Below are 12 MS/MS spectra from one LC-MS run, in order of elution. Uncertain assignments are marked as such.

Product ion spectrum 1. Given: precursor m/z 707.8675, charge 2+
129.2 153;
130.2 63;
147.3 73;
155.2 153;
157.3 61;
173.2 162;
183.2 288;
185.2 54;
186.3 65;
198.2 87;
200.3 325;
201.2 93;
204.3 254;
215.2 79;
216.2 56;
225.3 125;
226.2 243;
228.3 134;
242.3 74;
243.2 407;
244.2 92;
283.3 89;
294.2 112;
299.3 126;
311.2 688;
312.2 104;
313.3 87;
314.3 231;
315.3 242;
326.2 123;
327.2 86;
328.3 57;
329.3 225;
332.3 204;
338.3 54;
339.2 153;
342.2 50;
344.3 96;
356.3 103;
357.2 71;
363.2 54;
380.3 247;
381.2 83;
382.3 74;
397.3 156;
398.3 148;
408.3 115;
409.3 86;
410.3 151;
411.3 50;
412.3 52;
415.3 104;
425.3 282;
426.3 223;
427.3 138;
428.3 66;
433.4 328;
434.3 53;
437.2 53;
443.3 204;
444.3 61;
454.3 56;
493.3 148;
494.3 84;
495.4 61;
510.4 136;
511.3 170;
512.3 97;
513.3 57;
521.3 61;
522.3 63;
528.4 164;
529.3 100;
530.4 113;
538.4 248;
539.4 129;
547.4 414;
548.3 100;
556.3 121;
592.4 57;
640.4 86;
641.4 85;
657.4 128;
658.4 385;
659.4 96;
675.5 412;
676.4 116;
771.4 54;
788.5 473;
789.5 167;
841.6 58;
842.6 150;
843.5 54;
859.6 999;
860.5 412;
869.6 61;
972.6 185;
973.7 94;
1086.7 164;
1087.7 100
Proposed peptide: EAQNIAIQNTQGK (99%)
Labelled peaks:
* 147.3 = y1
* 204.3 = y2
* 332.3 = y3
* 433.4 = y4
* 547.4 = y5
* 675.5 = y6
* 338.3 = y6++
* 788.5 = y7
* 859.6 = y8
* 972.6 = y9
* 1086.7 = y10
* 201.2 = b2
* 329.3 = b3
* 443.3 = b4
* 556.3 = b5
* 129.2 = y1-H2O
* 186.3 = y2-H2O
* 314.3 = y3-H2O
* 530.4 = y5-NH3
* 657.4 = y6-H2O
* 658.4 = y6-NH3
* 771.4 = y7-NH3
* 841.6 = y8-H2O
* 842.6 = y8-NH3
* 183.2 = b2-H2O
* 311.2 = b3-H2O
* 425.3 = b4-H2O
* 538.4 = b5-H2O
* 173.2 = a2
* 528.4 = a5
* 415.3 = a4 or y4-H2O
* 434.3 = y4 M+1
* 444.3 = b4 M+1
* 548.3 = y5 M+1
* 659.4 = y6-NH3 M+1
* 676.4 = y6 M+1
* 789.5 = y7 M+1
* 843.5 = y8-NH3 M+1
* 860.5 = y8 M+1
* 973.7 = y9 M+1
* 1087.7 = y10 M+1

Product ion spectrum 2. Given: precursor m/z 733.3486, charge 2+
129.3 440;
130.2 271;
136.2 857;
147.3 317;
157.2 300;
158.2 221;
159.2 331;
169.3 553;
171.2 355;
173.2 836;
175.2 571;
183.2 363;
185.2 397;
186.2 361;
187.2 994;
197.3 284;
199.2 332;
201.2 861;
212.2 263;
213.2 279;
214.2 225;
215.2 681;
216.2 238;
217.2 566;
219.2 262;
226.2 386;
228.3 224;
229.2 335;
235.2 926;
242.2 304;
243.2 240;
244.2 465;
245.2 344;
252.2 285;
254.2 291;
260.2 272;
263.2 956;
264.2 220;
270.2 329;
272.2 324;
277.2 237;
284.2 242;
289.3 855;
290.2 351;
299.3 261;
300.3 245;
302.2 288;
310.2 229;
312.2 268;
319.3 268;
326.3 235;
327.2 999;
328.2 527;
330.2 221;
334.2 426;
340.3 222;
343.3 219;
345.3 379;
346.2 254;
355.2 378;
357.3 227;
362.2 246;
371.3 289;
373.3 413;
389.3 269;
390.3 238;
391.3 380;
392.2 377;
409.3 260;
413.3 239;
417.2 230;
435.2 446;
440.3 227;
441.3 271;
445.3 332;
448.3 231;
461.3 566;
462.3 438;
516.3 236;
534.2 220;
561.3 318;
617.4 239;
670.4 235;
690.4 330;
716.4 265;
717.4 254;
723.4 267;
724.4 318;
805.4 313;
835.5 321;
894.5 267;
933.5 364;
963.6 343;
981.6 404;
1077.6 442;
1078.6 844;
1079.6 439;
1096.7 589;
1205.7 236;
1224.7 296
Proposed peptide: VTSTPSGIFDGDNR (80%)
Labelled peaks:
* 175.2 = y1
* 289.3 = y2
* 461.3 = y4
* 723.4 = y6
* 1077.6 = y10
* 201.2 = b2
* 389.3 = b4
* 157.2 = y1-H2O
* 183.2 = b2-H2O
* 270.2 = b3-H2O
* 371.3 = b4-H2O
* 173.2 = a2
* 260.2 = a3
* 724.4 = parent-H2O++

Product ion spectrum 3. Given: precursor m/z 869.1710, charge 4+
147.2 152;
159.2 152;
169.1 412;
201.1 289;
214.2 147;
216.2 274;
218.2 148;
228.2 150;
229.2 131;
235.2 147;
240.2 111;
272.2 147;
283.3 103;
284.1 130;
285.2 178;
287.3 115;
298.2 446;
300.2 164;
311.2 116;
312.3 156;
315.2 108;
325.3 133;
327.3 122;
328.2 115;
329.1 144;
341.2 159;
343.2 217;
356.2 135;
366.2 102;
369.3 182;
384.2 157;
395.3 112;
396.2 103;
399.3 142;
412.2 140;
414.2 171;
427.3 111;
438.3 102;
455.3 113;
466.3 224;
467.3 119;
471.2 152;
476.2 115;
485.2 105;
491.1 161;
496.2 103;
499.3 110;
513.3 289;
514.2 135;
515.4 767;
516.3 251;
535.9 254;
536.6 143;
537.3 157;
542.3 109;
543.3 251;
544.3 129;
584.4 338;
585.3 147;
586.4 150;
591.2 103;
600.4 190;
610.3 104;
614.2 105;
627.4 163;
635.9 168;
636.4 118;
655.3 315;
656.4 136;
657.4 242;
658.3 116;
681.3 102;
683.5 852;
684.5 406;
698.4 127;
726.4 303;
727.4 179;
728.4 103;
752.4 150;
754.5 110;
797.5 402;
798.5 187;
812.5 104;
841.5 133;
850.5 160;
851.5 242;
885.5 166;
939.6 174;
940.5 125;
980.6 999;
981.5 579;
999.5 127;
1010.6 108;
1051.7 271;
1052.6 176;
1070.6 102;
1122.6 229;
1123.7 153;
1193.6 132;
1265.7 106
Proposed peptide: SASKPDAPMNAEAAAAPASQEAAAAAAAPAEPAPAEAK selected as M+1 (98%)
Labelled peaks:
* 147.2 = y1
* 218.2 = y2
* 515.4 = y5
* 586.4 = y6
* 683.5 = y7
* 812.5 = y8
* 980.6 = y10
* 1051.7 = y11
* 1122.6 = y12
* 1193.6 = y13
* 159.2 = b2
* 471.2 = b5
* 657.4 = b7
* 754.5 = b8
* 885.5 = b9
* 999.5 = b10
* 1070.6 = b11
* 535.9 = b11++
* 600.4 = b12++
* 635.9 = b13++
* 228.2 = b3-H2O
* 356.2 = b4-H2O
* 516.3 = y5 M+1
* 658.3 = b7 M+1
* 684.5 = y7 M+1
* 981.5 = y10 M+1
* 1123.7 = y12 M+1

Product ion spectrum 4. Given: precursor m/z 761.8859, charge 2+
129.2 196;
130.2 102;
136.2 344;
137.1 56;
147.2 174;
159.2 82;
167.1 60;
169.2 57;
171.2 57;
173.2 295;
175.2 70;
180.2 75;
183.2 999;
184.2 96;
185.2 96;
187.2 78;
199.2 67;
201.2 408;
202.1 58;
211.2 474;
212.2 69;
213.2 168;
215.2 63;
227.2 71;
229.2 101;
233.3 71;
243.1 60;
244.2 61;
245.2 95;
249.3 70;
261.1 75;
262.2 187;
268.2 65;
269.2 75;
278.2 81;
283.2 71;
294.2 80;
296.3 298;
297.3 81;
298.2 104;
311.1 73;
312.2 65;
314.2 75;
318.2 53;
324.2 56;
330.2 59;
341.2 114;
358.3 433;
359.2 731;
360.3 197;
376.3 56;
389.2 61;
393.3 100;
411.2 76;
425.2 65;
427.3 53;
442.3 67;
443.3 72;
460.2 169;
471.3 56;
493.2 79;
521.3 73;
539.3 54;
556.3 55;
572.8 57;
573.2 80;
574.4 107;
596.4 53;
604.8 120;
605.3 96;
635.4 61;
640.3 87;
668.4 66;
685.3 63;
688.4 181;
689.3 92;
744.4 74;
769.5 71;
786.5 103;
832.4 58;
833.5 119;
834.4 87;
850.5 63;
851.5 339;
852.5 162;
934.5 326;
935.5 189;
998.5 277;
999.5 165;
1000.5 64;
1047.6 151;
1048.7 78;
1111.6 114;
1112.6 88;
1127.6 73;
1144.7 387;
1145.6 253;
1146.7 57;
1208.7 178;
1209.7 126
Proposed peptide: LSLPLM(+15.99)YNNTPDK selected as M+1 (99%)
Labelled peaks:
* 147.2 = y1
* 262.2 = y2
* 359.2 = y3
* 460.2 = y4
* 574.4 = y5
* 688.4 = y6
* 851.5 = y7
* 998.5 = y8
* 1111.6 = y9
* 1208.7 = y10
* 604.8 = y10++
* 201.2 = b2
* 314.2 = b3
* 411.2 = b4
* 129.2 = y1-H2O
* 244.2 = y2-H2O
* 245.2 = y2-NH3
* 341.2 = y3-H2O
* 442.3 = y4-H2O
* 443.3 = y4-NH3
* 833.5 = y7-H2O
* 183.2 = b2-H2O
* 296.3 = b3-H2O
* 393.3 = b4-H2O
* 173.2 = a2
* 136.2 = imm Y
* 360.3 = y3 M+1
* 689.3 = y6 M+1
* 852.5 = y7 M+1
* 999.5 = y8 M+1
* 1112.6 = y9 M+1
* 1209.7 = y10 M+1

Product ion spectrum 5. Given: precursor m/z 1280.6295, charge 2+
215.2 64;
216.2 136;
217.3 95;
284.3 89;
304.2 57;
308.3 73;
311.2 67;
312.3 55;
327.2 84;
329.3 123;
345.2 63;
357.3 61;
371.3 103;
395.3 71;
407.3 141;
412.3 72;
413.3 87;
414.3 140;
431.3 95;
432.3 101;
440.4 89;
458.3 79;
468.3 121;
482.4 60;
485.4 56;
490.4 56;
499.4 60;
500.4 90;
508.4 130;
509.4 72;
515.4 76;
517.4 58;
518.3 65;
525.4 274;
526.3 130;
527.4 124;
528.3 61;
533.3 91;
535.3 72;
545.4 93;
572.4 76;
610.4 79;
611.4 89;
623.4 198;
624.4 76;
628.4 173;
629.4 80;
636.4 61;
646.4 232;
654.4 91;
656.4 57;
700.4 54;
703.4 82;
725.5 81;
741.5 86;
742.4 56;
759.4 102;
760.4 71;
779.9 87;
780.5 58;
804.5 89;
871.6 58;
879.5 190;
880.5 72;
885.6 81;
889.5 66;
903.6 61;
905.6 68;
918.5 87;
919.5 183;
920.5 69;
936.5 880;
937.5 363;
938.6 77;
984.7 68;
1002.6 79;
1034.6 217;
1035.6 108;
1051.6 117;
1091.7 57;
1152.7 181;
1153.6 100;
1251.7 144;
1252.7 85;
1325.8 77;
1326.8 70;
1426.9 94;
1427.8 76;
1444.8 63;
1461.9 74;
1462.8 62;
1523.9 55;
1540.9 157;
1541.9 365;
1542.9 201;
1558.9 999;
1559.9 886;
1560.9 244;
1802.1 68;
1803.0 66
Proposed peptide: LTSESQISGVPPIVTDGPGAEGPHTN (99%)
Labelled peaks:
* 371.3 = y3
* 468.3 = y4
* 525.4 = y5
* 654.4 = y6
* 725.5 = y7
* 879.5 = y9
* 936.5 = y10
* 1051.6 = y11
* 1152.7 = y12
* 1251.7 = y13
* 1461.9 = y15
* 1558.9 = y16
* 779.9 = y16++
* 1802.1 = y19
* 215.2 = b2
* 431.3 = b4
* 518.3 = b5
* 646.4 = b6
* 759.4 = b7
* 903.6 = b9
* 1002.6 = b10
* 216.2 = y2-H2O
* 508.4 = y5-NH3
* 636.4 = y6-H2O
* 918.5 = y10-H2O
* 919.5 = y10-NH3
* 1444.8 = y15-NH3
* 1540.9 = y16-H2O
* 1541.9 = y16-NH3
* 284.3 = b3-H2O
* 413.3 = b4-H2O
* 414.3 = b4-NH3
* 500.4 = b5-H2O
* 628.4 = b6-H2O
* 741.5 = b7-H2O
* 885.6 = b9-H2O
* 984.7 = b10-H2O
* 490.4 = a5
* 880.5 = y9 M+1
* 920.5 = y10-NH3 M+1
* 937.5 = y10 M+1
* 1153.6 = y12 M+1
* 1252.7 = y13 M+1
* 1462.8 = y15 M+1
* 1542.9 = y16-NH3 M+1
* 1559.9 = y16 M+1
* 1803.0 = y19 M+1

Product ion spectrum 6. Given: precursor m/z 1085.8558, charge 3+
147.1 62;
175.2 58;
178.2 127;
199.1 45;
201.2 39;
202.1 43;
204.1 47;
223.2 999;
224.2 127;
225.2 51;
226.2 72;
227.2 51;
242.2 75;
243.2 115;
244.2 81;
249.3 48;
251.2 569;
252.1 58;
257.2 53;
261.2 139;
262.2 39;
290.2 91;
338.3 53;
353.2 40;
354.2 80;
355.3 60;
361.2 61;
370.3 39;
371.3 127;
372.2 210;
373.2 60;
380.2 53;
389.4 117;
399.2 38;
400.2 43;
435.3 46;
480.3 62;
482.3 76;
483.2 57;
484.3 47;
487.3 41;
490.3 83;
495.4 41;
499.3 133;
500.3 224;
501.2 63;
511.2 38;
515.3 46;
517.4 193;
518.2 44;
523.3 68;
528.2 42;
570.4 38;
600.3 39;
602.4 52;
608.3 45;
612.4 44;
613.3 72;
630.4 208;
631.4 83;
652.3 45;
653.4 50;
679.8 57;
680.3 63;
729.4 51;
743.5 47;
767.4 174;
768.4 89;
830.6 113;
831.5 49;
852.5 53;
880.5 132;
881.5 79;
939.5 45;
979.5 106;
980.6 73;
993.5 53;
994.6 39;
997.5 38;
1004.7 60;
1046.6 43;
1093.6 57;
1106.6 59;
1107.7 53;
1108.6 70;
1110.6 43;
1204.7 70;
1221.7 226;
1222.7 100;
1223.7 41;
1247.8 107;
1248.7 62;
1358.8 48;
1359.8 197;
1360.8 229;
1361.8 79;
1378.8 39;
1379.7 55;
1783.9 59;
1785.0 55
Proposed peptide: HISNAEDIVNQHIYNQMSNSESIIQQNK selected as M+1 (95%)
Labelled peaks:
* 147.1 = y1
* 261.2 = y2
* 389.4 = y3
* 517.4 = y4
* 630.4 = y5
* 743.5 = y6
* 830.6 = y7
* 1046.6 = y9
* 1247.8 = y11
* 1378.8 = y12
* 1783.9 = y15
* 251.2 = b2
* 338.3 = b3
* 523.3 = b5
* 652.3 = b6
* 767.4 = b7
* 880.5 = b8
* 979.5 = b9
* 490.3 = b9++
* 1093.6 = b10
* 1221.7 = b11
* 1358.8 = b12
* 1004.7 = b17++
* 243.2 = y2-H2O
* 371.3 = y3-H2O
* 499.3 = y4-H2O
* 500.3 = y4-NH3
* 612.4 = y5-H2O
* 435.3 = b4-NH3
* 223.2 = a2
* 495.4 = a5
* 852.5 = a8
* 372.2 = y3-NH3 or y6++
* 1360.8 = b24-H2O++ or y12-H2O
* 501.2 = y4-NH3 M+1
* 518.2 = y4 M+1
* 631.4 = y5 M+1
* 768.4 = b7 M+1
* 831.5 = y7 M+1
* 881.5 = b8 M+1
* 980.6 = b9 M+1
* 1222.7 = b11 M+1
* 1248.7 = y11 M+1
* 1785.0 = y15 M+1

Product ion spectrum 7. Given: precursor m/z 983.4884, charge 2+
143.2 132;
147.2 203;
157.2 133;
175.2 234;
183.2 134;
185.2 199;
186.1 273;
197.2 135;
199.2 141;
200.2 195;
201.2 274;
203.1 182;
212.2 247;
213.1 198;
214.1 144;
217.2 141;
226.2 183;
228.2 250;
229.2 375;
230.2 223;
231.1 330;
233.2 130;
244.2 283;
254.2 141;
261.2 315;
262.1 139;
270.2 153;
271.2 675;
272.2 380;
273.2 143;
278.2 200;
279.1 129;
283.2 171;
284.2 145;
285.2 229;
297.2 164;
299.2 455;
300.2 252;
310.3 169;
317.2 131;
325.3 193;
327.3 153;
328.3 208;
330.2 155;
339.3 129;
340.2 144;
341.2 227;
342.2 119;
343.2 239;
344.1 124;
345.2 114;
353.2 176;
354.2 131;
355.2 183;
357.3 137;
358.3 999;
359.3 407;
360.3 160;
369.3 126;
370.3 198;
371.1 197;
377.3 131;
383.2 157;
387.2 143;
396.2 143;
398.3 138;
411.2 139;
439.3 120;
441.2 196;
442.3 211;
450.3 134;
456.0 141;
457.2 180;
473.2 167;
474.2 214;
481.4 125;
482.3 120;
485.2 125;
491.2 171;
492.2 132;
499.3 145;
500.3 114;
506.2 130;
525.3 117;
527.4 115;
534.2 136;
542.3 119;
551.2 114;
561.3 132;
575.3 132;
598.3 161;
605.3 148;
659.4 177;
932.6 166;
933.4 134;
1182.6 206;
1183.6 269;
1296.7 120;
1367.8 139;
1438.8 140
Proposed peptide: AGGIVEAAISYTGDVSDPNK selected as M+2 (85%); or AGGIVEAAISYTGDVSDPN(+0.98)K selected as M+1 (15%)
A deamidated peptide is hard to tell from a heavier isotope of the unmodified one.
Labelled peaks, assuming the first:
* 147.2 = y1
* 261.2 = y2
* 358.3 = y3
* 473.2 = y4
* 659.4 = y6
* 932.6 = y9
* 1182.6 = y11
* 186.1 = b3
* 299.2 = b4
* 398.3 = b5
* 527.4 = b6
* 598.3 = b7
* 341.2 = y3-NH3
* 542.3 = y5-H2O
* 271.2 = a4
* 370.3 = a5
* 499.3 = a6

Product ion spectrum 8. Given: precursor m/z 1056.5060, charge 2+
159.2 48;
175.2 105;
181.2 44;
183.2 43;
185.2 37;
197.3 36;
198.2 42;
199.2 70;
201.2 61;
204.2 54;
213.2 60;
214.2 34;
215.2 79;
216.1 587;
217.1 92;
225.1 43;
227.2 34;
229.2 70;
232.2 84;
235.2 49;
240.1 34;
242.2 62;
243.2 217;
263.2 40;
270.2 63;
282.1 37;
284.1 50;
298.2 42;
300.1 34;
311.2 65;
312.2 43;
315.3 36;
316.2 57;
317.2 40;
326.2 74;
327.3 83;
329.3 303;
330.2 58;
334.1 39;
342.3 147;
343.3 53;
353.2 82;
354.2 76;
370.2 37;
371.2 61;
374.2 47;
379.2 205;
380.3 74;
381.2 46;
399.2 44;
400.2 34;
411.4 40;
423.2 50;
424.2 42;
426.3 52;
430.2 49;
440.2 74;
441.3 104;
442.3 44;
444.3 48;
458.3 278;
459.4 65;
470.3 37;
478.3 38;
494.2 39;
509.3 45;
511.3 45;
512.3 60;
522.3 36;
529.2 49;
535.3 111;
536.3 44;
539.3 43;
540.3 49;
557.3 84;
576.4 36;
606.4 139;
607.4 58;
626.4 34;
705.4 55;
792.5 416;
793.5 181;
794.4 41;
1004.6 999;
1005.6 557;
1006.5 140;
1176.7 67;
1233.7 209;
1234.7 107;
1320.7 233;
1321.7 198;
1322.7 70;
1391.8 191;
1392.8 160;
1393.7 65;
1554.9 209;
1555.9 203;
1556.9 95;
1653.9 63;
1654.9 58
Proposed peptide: SQLEVYASGGDPDSVAGVFGR selected as M+1 (99%)
Labelled peaks:
* 175.2 = y1
* 232.2 = y2
* 379.2 = y3
* 478.3 = y4
* 535.3 = y5
* 606.4 = y6
* 705.4 = y7
* 792.5 = y8
* 1004.6 = y10
* 1233.7 = y13
* 1320.7 = y14
* 1391.8 = y15
* 1554.9 = y16
* 1653.9 = y17
* 216.1 = b2
* 329.3 = b3
* 458.3 = b4
* 557.3 = b5
* 215.2 = y2-NH3
* 198.2 = b2-H2O
* 199.2 = b2-NH3
* 311.2 = b3-H2O
* 440.2 = b4-H2O
* 441.3 = b4-NH3
* 539.3 = b5-H2O
* 540.3 = b5-NH3
* 430.2 = a4
* 380.3 = y3 M+1
* 459.4 = b4 M+1
* 536.3 = y5 M+1
* 607.4 = y6 M+1
* 793.5 = y8 M+1
* 1005.6 = y10 M+1
* 1234.7 = y13 M+1
* 1321.7 = y14 M+1
* 1392.8 = y15 M+1
* 1555.9 = y16 M+1
* 1654.9 = y17 M+1

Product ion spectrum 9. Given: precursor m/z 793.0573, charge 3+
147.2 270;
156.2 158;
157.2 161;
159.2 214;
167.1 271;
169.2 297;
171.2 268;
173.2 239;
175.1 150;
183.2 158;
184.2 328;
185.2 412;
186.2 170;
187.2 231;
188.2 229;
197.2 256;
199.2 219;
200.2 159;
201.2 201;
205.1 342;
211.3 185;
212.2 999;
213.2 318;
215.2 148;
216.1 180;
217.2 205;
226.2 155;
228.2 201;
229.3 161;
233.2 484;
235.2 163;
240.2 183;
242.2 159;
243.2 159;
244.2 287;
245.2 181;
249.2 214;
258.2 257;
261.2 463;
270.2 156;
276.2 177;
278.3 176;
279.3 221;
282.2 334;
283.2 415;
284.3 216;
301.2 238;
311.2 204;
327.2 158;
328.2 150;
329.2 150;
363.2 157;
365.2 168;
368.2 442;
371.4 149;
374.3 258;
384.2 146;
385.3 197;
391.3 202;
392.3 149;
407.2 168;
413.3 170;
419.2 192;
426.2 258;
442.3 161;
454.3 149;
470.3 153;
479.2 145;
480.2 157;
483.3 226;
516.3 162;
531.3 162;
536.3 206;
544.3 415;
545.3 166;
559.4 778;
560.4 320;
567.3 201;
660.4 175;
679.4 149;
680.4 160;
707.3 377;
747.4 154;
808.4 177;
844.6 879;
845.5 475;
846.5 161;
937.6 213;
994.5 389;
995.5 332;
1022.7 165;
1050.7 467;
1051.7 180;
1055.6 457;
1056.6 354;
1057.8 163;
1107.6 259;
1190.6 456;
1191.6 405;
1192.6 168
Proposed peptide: NEYHYTGELTIPNPSTPALMK selected as M+1 (99%)
Labelled peaks:
* 147.2 = y1
* 278.3 = y2
* 391.3 = y3
* 559.4 = y5
* 660.4 = y6
* 747.4 = y7
* 844.6 = y8
* 1055.6 = y10
* 244.2 = b2
* 407.2 = b3
* 544.3 = b4
* 707.3 = b5
* 808.4 = b6
* 994.5 = b8
* 1107.6 = b9
* 261.2 = y2-NH3
* 226.2 = b2-H2O
* 516.3 = a4
* 679.4 = a5
* 374.3 = y3-NH3 or y7++
* 545.3 = b4 M+1
* 560.4 = y5 M+1
* 845.5 = y8 M+1
* 1056.6 = y10 M+1

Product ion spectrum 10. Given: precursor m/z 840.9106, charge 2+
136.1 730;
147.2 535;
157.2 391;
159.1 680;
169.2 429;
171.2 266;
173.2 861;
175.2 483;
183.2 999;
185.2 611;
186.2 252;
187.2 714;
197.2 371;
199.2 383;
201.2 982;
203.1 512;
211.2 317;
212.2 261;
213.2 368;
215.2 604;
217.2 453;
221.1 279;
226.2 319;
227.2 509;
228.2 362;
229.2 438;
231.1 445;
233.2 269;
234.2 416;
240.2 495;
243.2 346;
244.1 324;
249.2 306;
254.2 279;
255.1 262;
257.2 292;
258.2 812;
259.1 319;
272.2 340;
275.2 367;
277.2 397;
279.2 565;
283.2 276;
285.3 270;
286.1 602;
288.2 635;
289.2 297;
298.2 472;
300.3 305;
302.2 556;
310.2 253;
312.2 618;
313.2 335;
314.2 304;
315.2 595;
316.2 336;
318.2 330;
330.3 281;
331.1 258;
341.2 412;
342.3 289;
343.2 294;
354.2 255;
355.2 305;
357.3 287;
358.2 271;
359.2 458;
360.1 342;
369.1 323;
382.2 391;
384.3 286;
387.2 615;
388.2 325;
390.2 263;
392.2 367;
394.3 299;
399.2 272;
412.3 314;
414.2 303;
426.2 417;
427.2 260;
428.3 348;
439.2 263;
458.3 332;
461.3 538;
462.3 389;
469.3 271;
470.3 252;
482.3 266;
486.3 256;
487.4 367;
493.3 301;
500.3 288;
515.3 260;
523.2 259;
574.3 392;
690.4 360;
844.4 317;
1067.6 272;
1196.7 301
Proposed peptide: VTEGVETFEDIWQK (99%)
Labelled peaks:
* 147.2 = y1
* 275.2 = y2
* 461.3 = y3
* 574.3 = y4
* 201.2 = b2
* 330.3 = b3
* 387.2 = b4
* 486.3 = b5
* 257.2 = y2-H2O
* 183.2 = b2-H2O
* 173.2 = a2
* 302.2 = a3
* 159.1 = imm W

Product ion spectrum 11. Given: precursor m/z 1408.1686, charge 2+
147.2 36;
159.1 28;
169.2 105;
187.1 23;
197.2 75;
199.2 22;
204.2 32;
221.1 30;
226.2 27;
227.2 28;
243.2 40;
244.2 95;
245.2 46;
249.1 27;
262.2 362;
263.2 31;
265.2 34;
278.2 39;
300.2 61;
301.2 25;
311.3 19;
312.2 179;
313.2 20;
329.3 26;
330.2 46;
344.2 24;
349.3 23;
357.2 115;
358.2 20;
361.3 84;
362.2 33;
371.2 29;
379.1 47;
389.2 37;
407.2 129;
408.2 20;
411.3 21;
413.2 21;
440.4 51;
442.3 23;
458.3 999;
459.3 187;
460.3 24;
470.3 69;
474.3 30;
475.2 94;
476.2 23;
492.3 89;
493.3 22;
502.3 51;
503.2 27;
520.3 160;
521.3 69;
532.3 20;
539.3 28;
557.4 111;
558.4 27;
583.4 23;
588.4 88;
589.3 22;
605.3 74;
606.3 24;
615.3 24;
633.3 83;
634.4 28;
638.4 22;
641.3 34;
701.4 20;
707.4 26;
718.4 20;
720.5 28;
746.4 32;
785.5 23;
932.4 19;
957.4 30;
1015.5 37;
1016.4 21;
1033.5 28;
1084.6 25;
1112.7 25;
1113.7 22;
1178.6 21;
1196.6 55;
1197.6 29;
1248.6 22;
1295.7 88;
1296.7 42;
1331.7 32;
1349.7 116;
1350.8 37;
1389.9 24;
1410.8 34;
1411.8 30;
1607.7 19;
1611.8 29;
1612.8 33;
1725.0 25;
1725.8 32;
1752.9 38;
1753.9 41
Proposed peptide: YGGELILGGSDPNHYEGSFTYVPVDK selected as M+1 (98%)
Labelled peaks:
* 147.2 = y1
* 262.2 = y2
* 361.3 = y3
* 458.3 = y4
* 557.4 = y5
* 720.5 = y6
* 1112.7 = y10
* 1752.9 = y15
* 221.1 = b2
* 278.2 = b3
* 407.2 = b4
* 520.3 = b5
* 633.3 = b6
* 746.4 = b7
* 1410.8 = b14
* 244.2 = y2-H2O
* 344.2 = y3-NH3
* 440.4 = y4-H2O
* 539.3 = y5-H2O
* 389.2 = b4-H2O
* 502.3 = b5-H2O
* 615.3 = b6-H2O
* 785.5 = b8-H2O
* 379.1 = a4
* 492.3 = a5
* 605.3 = a6
* 718.4 = a7
* 408.2 = b4 M+1
* 459.3 = y4 M+1
* 521.3 = b5 M+1
* 558.4 = y5 M+1
* 634.4 = b6 M+1
* 1113.7 = y10 M+1
* 1411.8 = b14 M+1
* 1753.9 = y15 M+1

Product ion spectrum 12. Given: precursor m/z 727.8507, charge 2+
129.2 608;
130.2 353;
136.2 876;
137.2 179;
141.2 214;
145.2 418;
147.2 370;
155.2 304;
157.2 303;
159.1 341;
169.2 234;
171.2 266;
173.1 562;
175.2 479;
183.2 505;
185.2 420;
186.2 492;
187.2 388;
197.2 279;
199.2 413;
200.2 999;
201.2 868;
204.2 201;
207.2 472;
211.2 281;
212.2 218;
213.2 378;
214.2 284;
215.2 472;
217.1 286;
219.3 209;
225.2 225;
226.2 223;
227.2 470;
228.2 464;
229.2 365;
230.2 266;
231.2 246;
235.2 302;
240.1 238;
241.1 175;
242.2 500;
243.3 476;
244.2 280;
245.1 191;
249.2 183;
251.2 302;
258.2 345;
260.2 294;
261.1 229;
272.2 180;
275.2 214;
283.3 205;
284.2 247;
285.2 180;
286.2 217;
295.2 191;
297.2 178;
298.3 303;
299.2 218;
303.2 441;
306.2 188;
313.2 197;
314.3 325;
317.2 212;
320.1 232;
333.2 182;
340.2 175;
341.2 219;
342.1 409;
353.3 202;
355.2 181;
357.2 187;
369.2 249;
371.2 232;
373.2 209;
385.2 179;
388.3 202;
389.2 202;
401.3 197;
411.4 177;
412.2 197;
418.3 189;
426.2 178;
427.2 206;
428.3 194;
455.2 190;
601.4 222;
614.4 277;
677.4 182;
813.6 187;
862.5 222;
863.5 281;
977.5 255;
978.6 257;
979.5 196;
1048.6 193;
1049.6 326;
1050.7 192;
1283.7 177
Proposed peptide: TASFADSVEQLMR (90%)
Labelled peaks:
* 175.2 = y1
* 306.2 = y2
* 388.3 = y6++
* 862.5 = y7
* 977.5 = y8
* 1048.6 = y9
* 677.4 = y12++
* 173.1 = b2
* 260.2 = b3
* 401.3 = y3-H2O
* 389.2 = b4-H2O
* 145.2 = a2

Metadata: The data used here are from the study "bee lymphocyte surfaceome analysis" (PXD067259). The sample was obtained from Apis mellifera. Sample details: material: hemocytes; extract: cell-surface tryptic shaving peptides. The proteins underwent trypsin digestion. The measurements used Orbitrap Exploris 240 as the mass spectrometer and HCD for fragmentation. Fragments were measured at unit resolution, so match them within 0.5 m/z.